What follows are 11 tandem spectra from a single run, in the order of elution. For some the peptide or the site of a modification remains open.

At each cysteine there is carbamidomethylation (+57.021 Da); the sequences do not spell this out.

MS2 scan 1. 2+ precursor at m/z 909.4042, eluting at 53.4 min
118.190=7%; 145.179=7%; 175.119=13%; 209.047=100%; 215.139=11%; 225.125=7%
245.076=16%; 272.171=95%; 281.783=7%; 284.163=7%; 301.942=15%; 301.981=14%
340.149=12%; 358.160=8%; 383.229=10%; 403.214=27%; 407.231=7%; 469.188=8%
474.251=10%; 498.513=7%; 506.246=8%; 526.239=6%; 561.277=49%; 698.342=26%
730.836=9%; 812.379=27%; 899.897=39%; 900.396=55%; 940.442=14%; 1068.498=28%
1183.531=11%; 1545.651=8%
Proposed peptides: {"ELDEFDQQNHSAMPR picked at isotope +1": "99%"}
Chemical formula: C75H113N23O28S
Calculated mass: 1815.7846 Da
Peaks accounted for: 175.119 y1 | 215.139 a2 | 225.125 b2-H2O | 245.076 int(DE) | 272.171 y2 | 340.149 b3-H2O | 358.160 b3 | 403.214 y3 | 469.188 b4-H2O | 474.251 y4 | 526.239 y9-NH3++ | 561.277 y5 | 698.342 y6 | 812.379 y7 | 899.897 precursor-H2O++ | 900.396 precursor-NH3++ | 940.442 y8 | 1068.498 y9 | 1183.531 y10 | 1545.651 b13

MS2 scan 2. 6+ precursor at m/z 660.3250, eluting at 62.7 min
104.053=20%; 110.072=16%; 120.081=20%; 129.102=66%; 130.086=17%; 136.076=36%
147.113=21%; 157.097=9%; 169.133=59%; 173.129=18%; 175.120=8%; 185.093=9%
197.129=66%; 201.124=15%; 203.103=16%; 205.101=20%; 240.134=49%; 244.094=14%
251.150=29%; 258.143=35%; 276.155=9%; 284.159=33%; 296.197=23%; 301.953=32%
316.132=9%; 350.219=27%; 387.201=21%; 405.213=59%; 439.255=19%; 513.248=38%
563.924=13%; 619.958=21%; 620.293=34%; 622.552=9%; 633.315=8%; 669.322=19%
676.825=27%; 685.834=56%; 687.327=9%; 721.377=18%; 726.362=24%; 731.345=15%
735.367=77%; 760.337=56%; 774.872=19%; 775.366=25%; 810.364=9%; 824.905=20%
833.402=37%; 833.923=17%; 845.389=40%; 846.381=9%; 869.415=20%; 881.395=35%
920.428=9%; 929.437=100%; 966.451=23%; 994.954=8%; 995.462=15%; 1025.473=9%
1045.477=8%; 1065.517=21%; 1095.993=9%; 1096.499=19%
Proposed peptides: {"EKFPLGEKPGGDDVPVVTTMPAPHSVEDHKPEEEEK picked at isotope +2": "90%"}
Chemical formula: C173H268N44O60S
Calculated mass: 3953.8993 Da
Peaks accounted for: 104.053 imm M | 110.072 imm H | 120.081 imm F | 129.102 y1-H2O | 130.086 y1-NH3 | 147.113 y1 | 169.133 int(VP-CO) | 173.129 int(VT-CO) | 197.129 int(VP) | 201.124 int(VT) | 203.103 y3++ | 240.134 b2-H2O | 258.143 b2 | 276.155 y2 | 296.197 int(VPV) | 387.201 b3-H2O | 405.213 b3 | 513.248 y8++ | 563.924 y14+++ | 619.958 y16+++ | 620.293 y16+++ isotope | 676.825 b13-H2O++ | 685.834 b13++ | 726.362 b14-H2O++ | 735.367 b14++ | 760.337 y6 | 845.389 y14++ | 920.428 y16-H2O++ | 929.437 y16++ | 994.954 y17++ | 995.462 y17++ isotope | 1045.477 y18++ | 1095.993 y19++ | 1096.499 y19++ isotope

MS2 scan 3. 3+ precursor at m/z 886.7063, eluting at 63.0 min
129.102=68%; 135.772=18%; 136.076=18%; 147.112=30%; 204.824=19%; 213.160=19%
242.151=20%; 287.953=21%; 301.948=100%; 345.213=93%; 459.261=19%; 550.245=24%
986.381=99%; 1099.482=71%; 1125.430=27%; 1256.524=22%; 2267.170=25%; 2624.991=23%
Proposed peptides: {"HMEASDSEVLQSSTCSWM[+15.9949]DNPTK picked at isotope +2": "50%", "HMEASDSEVLQSSTCSW[+15.9949]MDNPTK picked at isotope +2": "10%"}
Peaks accounted for (best match): 129.102 y1-H2O | 147.112 y1 | 213.160 int(VL) | 242.151 int(LQ) | 345.213 y3 | 459.261 y4 | 550.245 b10++ | 986.381 b9 | 1099.482 b10

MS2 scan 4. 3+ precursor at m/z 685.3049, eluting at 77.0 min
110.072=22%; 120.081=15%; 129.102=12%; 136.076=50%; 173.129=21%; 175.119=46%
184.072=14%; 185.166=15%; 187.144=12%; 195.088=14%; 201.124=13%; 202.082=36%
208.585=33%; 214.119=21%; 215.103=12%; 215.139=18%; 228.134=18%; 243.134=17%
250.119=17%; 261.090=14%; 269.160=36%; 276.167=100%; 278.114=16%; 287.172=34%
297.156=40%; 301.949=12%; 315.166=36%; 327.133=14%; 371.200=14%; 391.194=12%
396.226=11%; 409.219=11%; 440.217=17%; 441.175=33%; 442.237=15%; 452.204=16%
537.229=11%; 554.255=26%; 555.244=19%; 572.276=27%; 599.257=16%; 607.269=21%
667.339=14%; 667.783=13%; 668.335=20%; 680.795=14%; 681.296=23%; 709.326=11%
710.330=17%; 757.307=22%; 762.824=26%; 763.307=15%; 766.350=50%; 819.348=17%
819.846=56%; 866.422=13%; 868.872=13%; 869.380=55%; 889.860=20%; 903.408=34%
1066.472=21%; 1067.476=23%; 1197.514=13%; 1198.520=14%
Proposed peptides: {"GGSLVN[+0.9840]YYMYHGGTNFDR picked at isotope +2": "85%"}
Chemical formula: C91H126N24O29S
Calculated mass: 2050.8843 Da
Peaks accounted for: 110.072 imm H | 120.081 imm F | 136.076 imm Y | 175.119 y1 | 184.072 b3-H2O | 202.082 b3 | 287.172 a4 | 297.156 b4-H2O | 315.166 b4 | 396.226 b5-H2O | 452.204 y8++ | 599.257 y10++ | 680.795 y11++ | 681.296 y11++ isotope | 709.326 y6 | 710.330 y6 isotope | 766.350 y7 | 819.846 y13++ | 869.380 y14++ | 903.408 y8 | 1066.472 y9 | 1067.476 y9 isotope | 1197.514 y10 | 1198.520 y10 isotope

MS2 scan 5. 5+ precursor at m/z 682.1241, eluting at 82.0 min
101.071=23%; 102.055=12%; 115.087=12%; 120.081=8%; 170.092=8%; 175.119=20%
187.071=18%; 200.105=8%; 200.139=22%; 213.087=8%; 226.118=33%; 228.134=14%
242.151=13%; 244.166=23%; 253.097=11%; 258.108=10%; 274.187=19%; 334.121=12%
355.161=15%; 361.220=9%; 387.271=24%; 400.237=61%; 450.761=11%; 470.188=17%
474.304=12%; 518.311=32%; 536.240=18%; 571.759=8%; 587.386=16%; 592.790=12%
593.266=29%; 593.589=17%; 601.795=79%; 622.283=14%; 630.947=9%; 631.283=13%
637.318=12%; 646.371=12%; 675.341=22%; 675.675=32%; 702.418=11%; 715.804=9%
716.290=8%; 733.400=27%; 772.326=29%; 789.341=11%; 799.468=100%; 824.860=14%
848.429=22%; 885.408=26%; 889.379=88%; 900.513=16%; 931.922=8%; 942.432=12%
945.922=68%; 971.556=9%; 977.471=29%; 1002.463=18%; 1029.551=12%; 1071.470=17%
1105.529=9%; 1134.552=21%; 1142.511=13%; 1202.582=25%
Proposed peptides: {"NMGYHHQPEHQAFAELLQAPQEDSQMIVR picked at isotope +2": "90%"}
Chemical formula: C147H222N44O46S2
Calculated mass: 3403.5826 Da
Peaks accounted for: 101.071 imm Q | 102.055 imm E | 120.081 imm F | 175.119 y1 | 200.105 int(QA) | 226.118 int(QP) | 242.151 int(LQ) | 258.108 int(QE) | 274.187 y2 | 355.161 int(QPE) | 387.271 y3 | 470.188 int(PQED) | 518.311 y4 | 592.790 y10-H2O++ | 601.795 y10++ | 630.947 b16+++ | 631.283 b16+++ isotope | 637.318 y11++ | 646.371 y5 | 715.804 b12++ | 733.400 y6 | 789.341 b13++ | 824.860 b14++ | 848.429 y7 | 889.379 b15++ | 945.922 b16++ | 977.471 y8 | 1002.463 b17++ | 1105.529 y9 | 1202.582 y10

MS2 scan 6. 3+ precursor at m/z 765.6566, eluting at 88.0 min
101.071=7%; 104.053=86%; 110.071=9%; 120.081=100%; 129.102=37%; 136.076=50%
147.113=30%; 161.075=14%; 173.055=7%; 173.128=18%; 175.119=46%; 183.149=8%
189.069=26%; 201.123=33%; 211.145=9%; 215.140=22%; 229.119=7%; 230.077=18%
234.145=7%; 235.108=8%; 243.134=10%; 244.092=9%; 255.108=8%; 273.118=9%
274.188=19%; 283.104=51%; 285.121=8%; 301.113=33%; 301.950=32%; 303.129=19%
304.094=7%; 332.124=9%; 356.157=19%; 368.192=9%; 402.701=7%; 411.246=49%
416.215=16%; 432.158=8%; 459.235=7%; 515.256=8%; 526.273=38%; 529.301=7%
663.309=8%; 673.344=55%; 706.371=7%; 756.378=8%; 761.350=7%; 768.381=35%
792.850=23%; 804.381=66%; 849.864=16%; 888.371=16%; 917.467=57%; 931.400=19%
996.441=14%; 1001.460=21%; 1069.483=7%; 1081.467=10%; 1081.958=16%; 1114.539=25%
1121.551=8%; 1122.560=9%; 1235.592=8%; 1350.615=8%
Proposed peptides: {"MGN[+0.9840]GAYNSM[+15.9949]DNGFLMFDHVR picked at isotope +2": "90%"}
Chemical formula: C97H141N27O32S3
Calculated mass: 2291.9398 Da
Peaks accounted for: 104.053 imm M | 110.071 imm H | 120.081 imm F | 136.076 imm Y | 161.075 a2 | 173.055 int(GN[+0.9840]) | 175.119 y1 | 189.069 b2 | 230.077 int(DN) | 235.108 int(AY) | 244.092 int(N[+0.9840]GA) | 274.188 y2 | 301.113 int(GN[+0.9840]GA) | 304.094 b3 | 402.701 y6++ | 411.246 y3 | 432.158 b5 | 459.235 y7++ | 526.273 y4 | 673.344 y5 | 792.850 y13++ | 804.381 y6 | 849.864 y14++ | 917.467 y7 | 931.400 y15++ | 1081.467 y19++ | 1121.551 y9 | 1122.560 y9 isotope | 1235.592 y10 | 1350.615 y11

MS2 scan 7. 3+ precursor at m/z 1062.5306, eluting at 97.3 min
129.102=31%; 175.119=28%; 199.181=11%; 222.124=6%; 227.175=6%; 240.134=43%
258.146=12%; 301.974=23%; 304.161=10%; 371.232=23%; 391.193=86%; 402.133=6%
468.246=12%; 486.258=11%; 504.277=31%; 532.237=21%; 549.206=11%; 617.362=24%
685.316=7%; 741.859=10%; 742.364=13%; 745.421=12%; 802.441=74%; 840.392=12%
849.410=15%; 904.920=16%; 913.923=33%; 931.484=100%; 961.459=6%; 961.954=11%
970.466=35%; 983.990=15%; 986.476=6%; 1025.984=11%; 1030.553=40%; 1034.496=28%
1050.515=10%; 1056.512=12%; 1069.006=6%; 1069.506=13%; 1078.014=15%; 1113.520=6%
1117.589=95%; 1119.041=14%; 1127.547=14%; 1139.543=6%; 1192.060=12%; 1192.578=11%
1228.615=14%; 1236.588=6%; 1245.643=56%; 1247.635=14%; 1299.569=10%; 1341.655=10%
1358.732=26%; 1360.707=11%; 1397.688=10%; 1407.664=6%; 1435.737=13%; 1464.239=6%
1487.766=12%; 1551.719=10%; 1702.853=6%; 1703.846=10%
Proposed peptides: {"EKIDEVNSSHTELSQELQSVEGQLISER picked at isotope +1": "99%"}
Chemical formula: C132H218N38O53
Calculated mass: 3183.5531 Da
Peaks accounted for: 175.119 y1 | 199.181 int(LI-CO) | 227.175 int(LI) | 240.134 b2-H2O | 258.146 b2 | 304.161 y2 | 371.232 b3 | 391.193 y3 | 468.246 b4-H2O | 486.258 b4 | 504.277 y4 | 617.362 y5 | 685.316 b12++ | 741.859 b13++ | 742.364 b13++ isotope | 745.421 y6 | 802.441 y7 | 840.392 b15-H2O++ | 849.410 b15++ | 904.920 b16-H2O++ | 913.923 b16++ | 931.484 y8 | 961.459 b17-H2O++ | 961.954 b17-NH3++ | 970.466 b17++ | 1025.984 b18-NH3++ | 1030.553 y9 | 1034.496 b18++ | 1056.512 precursor-NH3+++ | 1069.006 b19-H2O++ | 1069.506 b19-NH3++ | 1078.014 b19++ | 1117.589 y10 | 1119.041 b20-NH3++ | 1127.547 b20++ | 1139.543 b10 | 1192.060 b21++ | 1228.615 y11-NH3 | 1245.643 y11 | 1341.655 y24-NH3++ | 1358.732 y12 | 1397.688 b25++ | 1407.664 y25++ | 1487.766 y13 | 1551.719 b14-H2O | 1702.853 y15 | 1703.846 y15 isotope

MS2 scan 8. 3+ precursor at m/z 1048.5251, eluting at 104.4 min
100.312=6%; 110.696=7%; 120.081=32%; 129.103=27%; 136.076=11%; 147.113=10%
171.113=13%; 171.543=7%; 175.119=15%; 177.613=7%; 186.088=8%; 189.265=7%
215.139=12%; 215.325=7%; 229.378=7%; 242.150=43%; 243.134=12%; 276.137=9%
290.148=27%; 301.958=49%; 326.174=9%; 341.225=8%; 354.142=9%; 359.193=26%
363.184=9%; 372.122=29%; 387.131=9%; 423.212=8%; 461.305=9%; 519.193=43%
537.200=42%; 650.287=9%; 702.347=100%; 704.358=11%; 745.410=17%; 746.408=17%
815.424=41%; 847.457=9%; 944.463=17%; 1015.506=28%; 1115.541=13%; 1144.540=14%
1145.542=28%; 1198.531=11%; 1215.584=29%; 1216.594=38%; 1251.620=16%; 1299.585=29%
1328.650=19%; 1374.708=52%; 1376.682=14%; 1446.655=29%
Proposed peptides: {"GLAVFM[+15.9949]KPPPPEFGGGDVIAEAEIPVTDDR picked at isotope +3": "90%"}
Chemical formula: C141H218N34O45S
Calculated mass: 3139.5536 Da
From protein: Protein DMP9 (DMP9, Q9FK96)
Location: 141-170
Species: Arabidopsis thaliana
Peaks accounted for: 120.081 imm F | 171.113 b2 | 175.119 y1 | 242.150 b3 | 290.148 y2 | 702.347 y6 | 745.410 b7-H2O | 746.408 b7-H2O isotope | 815.424 y7 | 944.463 y8 | 1015.506 y9 | 1144.540 y10 | 1145.542 y10 isotope | 1215.584 y11 | 1216.594 y11 isotope

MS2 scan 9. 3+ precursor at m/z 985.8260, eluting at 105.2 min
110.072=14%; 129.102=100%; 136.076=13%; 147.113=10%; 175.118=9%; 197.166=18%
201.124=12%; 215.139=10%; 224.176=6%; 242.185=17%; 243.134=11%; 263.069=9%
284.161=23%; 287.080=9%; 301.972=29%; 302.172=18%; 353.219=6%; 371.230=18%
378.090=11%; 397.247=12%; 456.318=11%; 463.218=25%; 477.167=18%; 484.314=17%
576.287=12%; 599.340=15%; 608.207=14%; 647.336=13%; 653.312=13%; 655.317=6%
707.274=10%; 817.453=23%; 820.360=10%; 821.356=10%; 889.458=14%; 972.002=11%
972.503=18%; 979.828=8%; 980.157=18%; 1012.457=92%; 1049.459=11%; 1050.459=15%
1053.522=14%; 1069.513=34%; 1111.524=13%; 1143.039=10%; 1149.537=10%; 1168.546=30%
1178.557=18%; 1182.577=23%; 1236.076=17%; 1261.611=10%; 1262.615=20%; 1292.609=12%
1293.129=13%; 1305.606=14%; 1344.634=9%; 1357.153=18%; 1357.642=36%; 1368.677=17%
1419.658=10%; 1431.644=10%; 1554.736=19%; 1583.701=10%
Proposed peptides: {"KIEIDAFPTLMLYNHGVPMEYYGPR picked at isotope +1": "99%"}
Chemical formula: C137H204N32O37S2
Calculated mass: 2953.4507 Da
Peaks accounted for: 110.072 imm H | 136.076 imm Y | 175.118 y1 | 215.139 int(TL) | 224.176 b2-H2O | 242.185 b2 | 243.134 int(IE) | 353.219 b3-H2O | 371.230 b3 | 456.318 a4 | 484.314 b4 | 599.340 b5 | 653.312 y11++ | 655.317 y5 | 817.453 b7 | 972.002 b17++ | 972.503 b17++ isotope | 979.828 precursor-NH3+++ | 980.157 precursor-NH3+++ isotope | 1012.457 y8 | 1069.513 y18++ | 1111.524 y9 | 1143.039 y19++ | 1168.546 y10 | 1178.557 y20++ | 1236.076 y21++ | 1292.609 y22++ | 1305.606 y11 | 1357.153 y23++ | 1419.658 y12

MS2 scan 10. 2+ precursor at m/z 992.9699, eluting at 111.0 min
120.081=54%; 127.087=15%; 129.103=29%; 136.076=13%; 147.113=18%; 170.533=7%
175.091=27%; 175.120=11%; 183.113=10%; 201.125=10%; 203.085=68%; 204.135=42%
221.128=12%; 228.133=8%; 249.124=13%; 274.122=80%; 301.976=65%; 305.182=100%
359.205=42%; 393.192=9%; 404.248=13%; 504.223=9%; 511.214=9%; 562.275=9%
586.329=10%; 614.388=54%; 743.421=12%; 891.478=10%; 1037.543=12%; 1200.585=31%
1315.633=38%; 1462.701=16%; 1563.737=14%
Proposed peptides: {"AMAFTFDYFM[+15.9949]EPLVTGK picked at isotope +1": "99%"}
Chemical formula: C93H134N18O26S2
Calculated mass: 1982.9158 Da
Peaks accounted for: 120.081 imm F | 129.103 y1-H2O | 136.076 imm Y | 147.113 y1 | 175.091 a2 | 183.113 int(VT-H2O) | 201.125 int(VT) | 203.085 b2 | 204.135 y2 | 221.128 int(FT-CO) | 249.124 int(FT) | 274.122 b3 | 305.182 y3 | 404.248 y4 | 504.223 b5-H2O | 614.388 y6 | 743.421 y7 | 1037.543 y9 | 1200.585 y10 | 1315.633 y11 | 1462.701 y12 | 1563.737 y13

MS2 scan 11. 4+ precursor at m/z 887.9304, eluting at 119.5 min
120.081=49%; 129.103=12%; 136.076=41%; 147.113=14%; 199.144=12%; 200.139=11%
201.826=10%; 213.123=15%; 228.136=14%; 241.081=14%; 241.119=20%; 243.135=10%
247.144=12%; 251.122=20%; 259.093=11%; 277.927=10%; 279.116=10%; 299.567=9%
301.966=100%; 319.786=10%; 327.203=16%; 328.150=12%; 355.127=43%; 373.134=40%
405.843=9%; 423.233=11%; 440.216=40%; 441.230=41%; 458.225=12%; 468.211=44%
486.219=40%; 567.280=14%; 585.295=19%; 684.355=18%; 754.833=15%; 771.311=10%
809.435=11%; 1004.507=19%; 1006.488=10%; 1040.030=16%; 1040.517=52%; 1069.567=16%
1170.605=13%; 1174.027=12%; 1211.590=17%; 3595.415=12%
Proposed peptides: {"EENIVVFMYDDIANNYENPRPGTIINSPHGK picked at isotope +2": "90%"}
Chemical formula: C156H236N42O51S
Calculated mass: 3545.6885 Da
Peaks accounted for: 120.081 imm F | 129.103 y1-H2O | 136.076 imm Y | 147.113 y1 | 199.144 int(VV) | 200.139 int(NI-CO) | 228.136 int(NI) | 241.081 b2-H2O | 247.144 int(VF) | 251.122 int(FM-CO) | 259.093 b2 | 279.116 int(FM) | 327.203 int(NIV) | 355.127 b3-H2O | 373.134 b3 | 458.225 a4 | 468.211 b4-H2O | 486.219 b4 | 567.280 b5-H2O | 585.295 b5 | 684.355 b6 | 1004.507 y18++ | 1040.030 y19++ | 1211.590 y22++

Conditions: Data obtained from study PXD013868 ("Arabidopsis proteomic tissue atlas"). Sample: Arabidopsis thaliana. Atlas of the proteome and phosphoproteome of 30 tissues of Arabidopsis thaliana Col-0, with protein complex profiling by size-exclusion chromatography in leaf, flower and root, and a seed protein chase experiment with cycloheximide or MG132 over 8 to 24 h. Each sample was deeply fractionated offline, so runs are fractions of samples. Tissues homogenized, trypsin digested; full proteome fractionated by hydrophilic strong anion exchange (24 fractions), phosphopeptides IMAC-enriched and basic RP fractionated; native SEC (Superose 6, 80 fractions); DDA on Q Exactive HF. Experimental condition: strain: Columbia-0; genotype: wild type. Proteins were digested with trypsin. How were the spectra acquired? On Q Exactive HF, using HCD.